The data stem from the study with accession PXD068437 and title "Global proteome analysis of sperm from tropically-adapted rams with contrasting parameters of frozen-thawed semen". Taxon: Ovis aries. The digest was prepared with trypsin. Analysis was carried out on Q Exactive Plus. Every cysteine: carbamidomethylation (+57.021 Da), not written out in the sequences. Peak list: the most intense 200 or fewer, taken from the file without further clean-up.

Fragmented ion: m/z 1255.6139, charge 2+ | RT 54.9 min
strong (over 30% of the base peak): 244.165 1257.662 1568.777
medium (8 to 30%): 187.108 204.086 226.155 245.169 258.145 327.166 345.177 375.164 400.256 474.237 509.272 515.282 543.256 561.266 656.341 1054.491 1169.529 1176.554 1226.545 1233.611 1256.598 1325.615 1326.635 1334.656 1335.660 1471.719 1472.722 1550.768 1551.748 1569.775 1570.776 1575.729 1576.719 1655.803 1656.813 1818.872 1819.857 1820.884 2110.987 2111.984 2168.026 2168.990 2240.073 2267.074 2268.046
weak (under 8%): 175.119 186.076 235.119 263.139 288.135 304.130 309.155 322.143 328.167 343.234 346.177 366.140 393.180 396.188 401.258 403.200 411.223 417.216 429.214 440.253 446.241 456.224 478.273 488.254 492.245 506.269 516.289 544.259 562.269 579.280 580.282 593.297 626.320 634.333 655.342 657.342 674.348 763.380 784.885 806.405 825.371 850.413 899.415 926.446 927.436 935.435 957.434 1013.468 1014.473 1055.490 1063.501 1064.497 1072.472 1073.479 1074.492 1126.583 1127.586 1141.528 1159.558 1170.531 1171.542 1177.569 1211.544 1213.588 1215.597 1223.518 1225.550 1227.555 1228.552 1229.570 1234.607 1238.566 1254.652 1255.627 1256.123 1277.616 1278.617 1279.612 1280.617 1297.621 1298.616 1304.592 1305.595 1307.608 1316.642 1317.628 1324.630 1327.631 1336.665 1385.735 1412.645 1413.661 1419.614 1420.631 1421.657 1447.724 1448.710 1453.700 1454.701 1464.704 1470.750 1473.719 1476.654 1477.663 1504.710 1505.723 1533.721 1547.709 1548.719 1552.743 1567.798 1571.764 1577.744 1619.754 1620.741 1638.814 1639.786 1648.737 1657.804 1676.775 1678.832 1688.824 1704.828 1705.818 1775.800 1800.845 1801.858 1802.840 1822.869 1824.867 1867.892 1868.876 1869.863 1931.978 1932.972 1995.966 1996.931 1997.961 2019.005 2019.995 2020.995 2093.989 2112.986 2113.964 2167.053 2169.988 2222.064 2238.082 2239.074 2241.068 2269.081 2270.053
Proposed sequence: SVASFSIYSPHTGIQEYQN[Deamidated]GVPK
Probability correct: 99%
Lower-ranked matches: n/a
Modifications: deamidation on N19
Elemental formula: C113H168N28O37
Precursor mass error: +0.3 ppm
Bonds covered: 20 of 22
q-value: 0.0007
Order not shown by the fragments: S1-V2, P22-K23
Peaks accounted for: 244.165 = y2, 1568.777 = y14, 1569.775 = y14 iso1, 400.256 = y4, 515.282 = y5, 187.108 = b2, 1818.872 = y16, 226.155 = y2-H2O, 1334.656 = b13, 1655.803 = y15, 327.166 = b4-H2O, 1471.719 = y13, 1656.813 = y15 iso1, 1550.768 = y14-H2O, 245.169 = y2 iso1, 1570.776 = y14 iso2, 258.145 = b3, 1233.611 = y11, 561.266 = b6-H2O, 2110.987 = b19, 1335.660 = b13 iso1, 2111.984 = b19 iso1, 2267.074 = b21, 1472.722 = y13 iso1, 474.237 = b5-H2O, 345.177 = b4, 2240.073 = a21 iso1, 1176.554 = b11, 1551.748 = y14-NH3, 1447.724 = b14, 2019.005 = y18, 2112.986 = b19 iso2, 1277.616 = b12, 1995.966 = b18, 674.348 = b7-H2O, 806.405 = y7, 1234.607 = y11 iso1, 1063.501 = y9, 1867.892 = b17, 304.130 = int. SFS-H2O, 2239.074 = a21, 1801.858 = y16-H2O iso1, 1336.665 = b13 iso2, 1704.828 = b16, 1800.845 = y16-H2O, 579.280 = b6, 935.435 = y8, 1705.818 = b16 iso1, 1552.743 = y14-NH3 iso1, 1473.719 = y13 iso2, 235.119 = int. PH, 1316.642 = b13-H2O, 1278.617 = b12 iso1, 626.320 = y6-NH3, 2019.995 = y18 iso1, 1657.804 = y15 iso2, 343.234 = y3, 401.258 = y4 iso1, 492.245 = b5, 346.177 = b4 iso1, 322.143 = int. SFS, 328.167 = b4-H2O iso1, 1064.497 = y9 iso1, 1453.700 = y13-H2O, 2020.995 = y18 iso2, 2241.068 = a21 iso2, 393.180 = int. ASFS, 634.333 = int. PHTGIQ, 784.885 = y14 2+, 1317.628 = y12-NH3, 580.282 = b6 iso1, 1159.558 = y10-NH3, 562.269 = b6-H2O iso1, 1454.701 = y13-H2O iso1, 1279.612 = b12 iso2, 1215.597 = y11-H2O, 1280.617 = b12 iso3, 516.289 = y5 iso1